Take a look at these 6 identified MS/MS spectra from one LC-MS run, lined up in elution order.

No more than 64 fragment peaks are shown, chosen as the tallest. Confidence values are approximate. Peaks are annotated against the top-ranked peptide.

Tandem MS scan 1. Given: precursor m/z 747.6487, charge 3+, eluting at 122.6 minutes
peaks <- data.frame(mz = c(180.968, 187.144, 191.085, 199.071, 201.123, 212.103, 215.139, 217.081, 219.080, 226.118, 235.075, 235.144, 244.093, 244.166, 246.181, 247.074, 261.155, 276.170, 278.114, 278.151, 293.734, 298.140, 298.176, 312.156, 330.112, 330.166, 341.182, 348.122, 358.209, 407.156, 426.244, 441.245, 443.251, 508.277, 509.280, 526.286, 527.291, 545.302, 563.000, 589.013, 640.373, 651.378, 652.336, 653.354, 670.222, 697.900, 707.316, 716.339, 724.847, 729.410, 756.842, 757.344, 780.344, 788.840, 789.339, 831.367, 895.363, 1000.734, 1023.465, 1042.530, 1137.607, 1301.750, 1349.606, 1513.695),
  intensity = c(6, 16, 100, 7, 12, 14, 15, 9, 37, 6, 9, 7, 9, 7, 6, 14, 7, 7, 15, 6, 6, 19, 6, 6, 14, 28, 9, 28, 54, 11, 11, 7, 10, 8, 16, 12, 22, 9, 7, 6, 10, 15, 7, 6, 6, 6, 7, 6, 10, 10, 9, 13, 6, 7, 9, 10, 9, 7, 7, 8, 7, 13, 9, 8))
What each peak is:
mz,ion
261.155,y2 +NK
358.209,y3 +P
780.344,y6 +M[Oxidation]QM[Oxidation]
895.363,y7 +D
1023.465,y8 +K
707.316,y11(2+) +NEF
788.840,y12(2+) +Y
219.080,b2 +SM
341.182,y3-NH3
441.245,y4-CH4SO
716.339,y6-CH4SO
831.367,y7-CH4SO
756.842,y12-CH4SO(2+)
191.085,a2
330.112,int. MDT-H2O
348.122,int. MDT
407.156,int. YNE
757.344,y12-CH4SO(2+)+i
789.339,y12(2+)+i
Candidate peptides:
  SMMDTVYNEFKDM[Oxidation]QM[Oxidation]PNK, probability 90%
Calculated monoisotopic mass: 2239.9258 Da

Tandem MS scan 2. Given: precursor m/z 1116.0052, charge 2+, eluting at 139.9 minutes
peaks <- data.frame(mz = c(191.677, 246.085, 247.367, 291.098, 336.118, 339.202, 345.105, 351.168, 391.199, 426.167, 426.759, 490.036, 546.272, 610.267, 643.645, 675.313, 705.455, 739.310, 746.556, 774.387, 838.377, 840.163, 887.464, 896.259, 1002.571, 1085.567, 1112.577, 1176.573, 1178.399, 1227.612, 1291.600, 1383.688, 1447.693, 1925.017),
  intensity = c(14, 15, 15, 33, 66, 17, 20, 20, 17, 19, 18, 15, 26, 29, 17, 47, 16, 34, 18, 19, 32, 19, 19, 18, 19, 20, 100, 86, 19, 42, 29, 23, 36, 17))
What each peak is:
mz,ion
351.168,y3 +GM[Oxidation]K
610.267,y6 +GMA
739.310,y7 +E
838.377,y8 +V
1176.573,y11 +PQL
1291.600,y12 +D
1447.693,y14 +GV
336.118,b3 +DGY
546.272,y6-CH4SO
675.313,y7-CH4SO
887.464,y9-CH4SO
1112.577,y11-CH4SO
1383.688,y14-CH4SO
339.202,int. PQL
Candidate peptides:
  DGYIDGYGVDPQLVEGMAGM[Oxidation]K, probability 85%
Calculated monoisotopic mass: 2229.9922 Da

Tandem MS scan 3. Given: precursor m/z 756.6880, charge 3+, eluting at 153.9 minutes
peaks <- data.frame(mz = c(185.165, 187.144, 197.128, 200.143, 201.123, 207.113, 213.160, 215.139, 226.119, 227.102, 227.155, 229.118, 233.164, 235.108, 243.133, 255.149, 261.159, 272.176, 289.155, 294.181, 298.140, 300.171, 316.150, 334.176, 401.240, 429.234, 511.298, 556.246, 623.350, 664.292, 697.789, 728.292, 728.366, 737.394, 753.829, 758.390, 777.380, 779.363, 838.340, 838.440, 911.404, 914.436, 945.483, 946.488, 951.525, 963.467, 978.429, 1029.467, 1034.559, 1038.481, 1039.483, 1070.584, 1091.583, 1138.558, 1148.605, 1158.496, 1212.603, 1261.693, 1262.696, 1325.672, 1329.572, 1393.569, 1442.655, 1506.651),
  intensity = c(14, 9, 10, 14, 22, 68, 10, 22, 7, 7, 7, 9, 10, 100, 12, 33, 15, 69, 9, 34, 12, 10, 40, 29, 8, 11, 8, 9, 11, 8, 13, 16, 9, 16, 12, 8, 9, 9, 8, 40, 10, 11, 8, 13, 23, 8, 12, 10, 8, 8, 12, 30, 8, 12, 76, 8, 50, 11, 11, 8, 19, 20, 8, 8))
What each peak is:
mz,ion
294.181,y2 +FK
556.246,y4 +M[Oxidation]D
728.292,y6 +GD
978.429,y8 +HL
1393.569,y12
1506.651,y13 +L
753.829,y13(2+)
911.404,y16(2+) +SDI
235.108,b2 +YA
334.176,b3 +V
664.292,y6-CH4SO
777.380,y7-CH4SO
914.436,y8-CH4SO
1029.467,y9-CH4SO
1329.572,y12-CH4SO
1442.655,y13-CH4SO
207.113,a2
298.140,int. LSD-H2O
316.150,int. LSD
429.234,int. LSDI
Candidate peptides:
  YAVLSDILGNEDHLGDM[Oxidation]DFK, probability 90%
Calculated monoisotopic mass: 2267.0416 Da

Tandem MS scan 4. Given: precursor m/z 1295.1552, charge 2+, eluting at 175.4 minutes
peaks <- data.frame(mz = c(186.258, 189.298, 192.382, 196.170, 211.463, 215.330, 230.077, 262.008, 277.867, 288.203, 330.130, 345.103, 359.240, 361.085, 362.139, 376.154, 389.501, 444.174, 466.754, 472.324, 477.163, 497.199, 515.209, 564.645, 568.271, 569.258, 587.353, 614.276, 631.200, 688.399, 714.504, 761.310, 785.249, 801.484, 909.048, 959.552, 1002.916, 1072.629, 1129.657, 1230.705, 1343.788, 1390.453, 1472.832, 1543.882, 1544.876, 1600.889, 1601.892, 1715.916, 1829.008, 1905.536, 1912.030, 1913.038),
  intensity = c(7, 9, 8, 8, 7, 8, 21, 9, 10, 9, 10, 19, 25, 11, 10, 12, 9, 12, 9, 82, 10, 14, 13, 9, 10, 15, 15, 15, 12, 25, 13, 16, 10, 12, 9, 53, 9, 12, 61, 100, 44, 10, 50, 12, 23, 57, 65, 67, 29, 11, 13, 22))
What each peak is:
mz,ion
288.203,y2 +IR
359.240,y3 +A
472.324,y4 +I
587.353,y5 +D
688.399,y6 +T
801.484,y7 +L
959.552,y9 +GT
1072.629,y10 +L
1129.657,y11 +G
1230.705,y12 +T
1343.788,y13 +I
1472.832,y14 +E
1543.882,y15 +A
1600.889,y16 +G
1715.916,y17 +D
1829.008,y18 +I
515.209,b5
614.276,b6 +V
761.310,b7 +M[Oxidation]
1912.030,y19-CH4SO
497.199,b5-H2O
230.077,int. ND
330.130,int. DDV
345.103,int. NDD
362.139,int. DVM[Oxidation]
376.154,int. M[Oxidation]ID
444.174,int. NDDV
477.163,int. DDVM[Oxidation]
1544.876,y15+i
1601.892,y16+i
1913.038,y19-CH4SO+i
Candidate peptides:
  GINDDVM[Oxidation]IDGAEITGLGTLTDIAIR, probability 99%
Calculated monoisotopic mass: 2588.3003 Da

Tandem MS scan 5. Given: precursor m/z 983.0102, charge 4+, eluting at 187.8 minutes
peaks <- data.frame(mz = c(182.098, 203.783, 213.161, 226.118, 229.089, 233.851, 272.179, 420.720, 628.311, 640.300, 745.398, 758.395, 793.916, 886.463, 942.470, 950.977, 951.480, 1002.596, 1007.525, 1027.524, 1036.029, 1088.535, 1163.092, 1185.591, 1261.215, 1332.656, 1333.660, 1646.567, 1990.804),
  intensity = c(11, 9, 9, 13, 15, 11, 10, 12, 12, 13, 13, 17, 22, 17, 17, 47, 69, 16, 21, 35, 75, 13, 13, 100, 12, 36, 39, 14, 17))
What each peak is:
mz,ion
640.300,y6
1088.535,y10
1185.591,y11 +P
1332.656,y12 +F
758.395,b14(2+)
793.916,b15(2+) +A
886.463,b17(2+) +NA
950.977,b18(2+) +E
1007.525,b19(2+) +I
1036.029,b20(2+) +G
942.470,b18-NH3(2+)
1027.524,b20-NH3(2+)
1163.092,b23-NH3(2+)
951.480,b18(2+)+i
1333.660,y12+i
Candidate peptides:
  QRPDILAAEAELHAANAEIGVATAALFPSFTLTGSYGR, probability 90%
Calculated monoisotopic mass: 3928.0119 Da

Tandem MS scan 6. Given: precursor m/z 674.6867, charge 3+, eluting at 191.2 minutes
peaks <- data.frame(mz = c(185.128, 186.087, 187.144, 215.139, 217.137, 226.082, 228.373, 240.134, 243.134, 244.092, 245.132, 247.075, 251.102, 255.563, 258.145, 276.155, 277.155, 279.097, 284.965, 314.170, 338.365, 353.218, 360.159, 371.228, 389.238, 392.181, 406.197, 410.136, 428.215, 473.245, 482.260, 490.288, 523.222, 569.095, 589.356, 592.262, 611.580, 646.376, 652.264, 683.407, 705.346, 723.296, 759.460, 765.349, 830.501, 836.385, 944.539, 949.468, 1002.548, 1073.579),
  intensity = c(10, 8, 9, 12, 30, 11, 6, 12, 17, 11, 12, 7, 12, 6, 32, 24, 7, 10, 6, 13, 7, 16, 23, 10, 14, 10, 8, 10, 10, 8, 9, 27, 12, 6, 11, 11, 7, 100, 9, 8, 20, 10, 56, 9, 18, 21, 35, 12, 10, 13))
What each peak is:
mz,ion
276.155,y2 +EK
389.238,y3 +I
490.288,y4 +T
589.356,y5 +V
646.376,y6 +G
759.460,y7 +L
830.501,y8 +A
944.539,y9 +N
1073.579,y10 +E
245.132,b2 +LM
360.159,b3 +D
523.222,b4 +Y
765.349,b6 +IE
836.385,b7 +A
949.468,b8 +L
258.145,y2-H2O
371.228,y3-H2O
217.137,a2
185.128,int. AL
186.087,int. NA
187.144,int. TI-CO
215.139,int. TI
226.082,int. EN-H2O
243.134,int. IE
244.092,int. EN
247.075,int. MD
251.102,int. DY-CO
277.155,int. YI
279.097,int. DY
314.170,int. IEA
392.181,int. DYI
406.197,int. YIE
410.136,int. MDY
428.215,int. ALEN
Candidate peptides:
  LMDYIEALENALGVTIEK, probability 99%
Calculated monoisotopic mass: 2021.0391 Da

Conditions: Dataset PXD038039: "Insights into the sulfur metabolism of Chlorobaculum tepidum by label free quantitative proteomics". The sample derives from Chlorobaculum tepidum TLS. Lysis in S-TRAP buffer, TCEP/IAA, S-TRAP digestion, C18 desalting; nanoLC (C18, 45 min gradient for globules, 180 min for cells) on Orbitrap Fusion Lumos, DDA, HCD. Protein cleavage by trypsin. Spectra were acquired by HCD fragmentation.